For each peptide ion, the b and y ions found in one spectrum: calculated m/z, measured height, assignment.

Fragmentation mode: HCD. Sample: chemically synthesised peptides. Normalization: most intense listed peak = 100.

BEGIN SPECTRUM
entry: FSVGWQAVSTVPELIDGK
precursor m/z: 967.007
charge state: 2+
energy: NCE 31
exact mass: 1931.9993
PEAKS
147.113 = 10 y1
204.134 = 13 y2
319.161 = 18 y3
432.245 = 12 y4
545.329 = 10 y5
577.277 = 8 b5
705.336 = 9 b6
771.425 = 100 y7
776.373 = 10 b7
870.493 = 12 y8
875.441 = 8 b8
971.541 = 15 y9
1058.573 = 48 y10
1157.641 = 31 y11
1228.678 = 35 y12
1356.737 = 13 y13
1599.838 = 7 y15
END SPECTRUM

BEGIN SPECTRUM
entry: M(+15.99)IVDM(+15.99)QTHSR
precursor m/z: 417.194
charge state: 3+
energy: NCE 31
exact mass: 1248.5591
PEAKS
175.119 = 80 y1
262.151 = 56 y2
388.179 = 25 y6^2
399.210 = 100 y3
445.693 = 76 y7^2
495.227 = 45 y8^2
500.258 = 75 y4
628.316 = 42 y5
775.352 = 44 y6
END SPECTRUM

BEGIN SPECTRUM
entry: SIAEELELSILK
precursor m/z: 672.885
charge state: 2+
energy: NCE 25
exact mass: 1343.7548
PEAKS
147.113 = 13 y1
201.123 = 64 b2
260.197 = 21 y2
272.160 = 23 b3
373.281 = 11 y3
401.203 = 10 b4
460.313 = 22 y4
472.787 = 2 y8^2
530.246 = 10 b5
572.827 = 11 y10^2
573.397 = 16 y5
629.369 = 2 y11^2
643.330 = 4 b6
702.440 = 30 y6
772.372 = 5 b7
815.524 = 31 y7
885.456 = 4 b8
944.566 = 43 y8
1073.609 = 35 y9
1144.646 = 100 y10
END SPECTRUM

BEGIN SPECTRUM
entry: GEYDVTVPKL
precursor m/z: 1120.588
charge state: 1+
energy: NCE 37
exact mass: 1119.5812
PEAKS
187.071 = 86 b2
260.197 = 73 y2
350.135 = 29 b3
357.250 = 100 y3
456.318 = 7 y4
465.162 = 59 b4
564.230 = 16 b5
665.278 = 12 b6
END SPECTRUM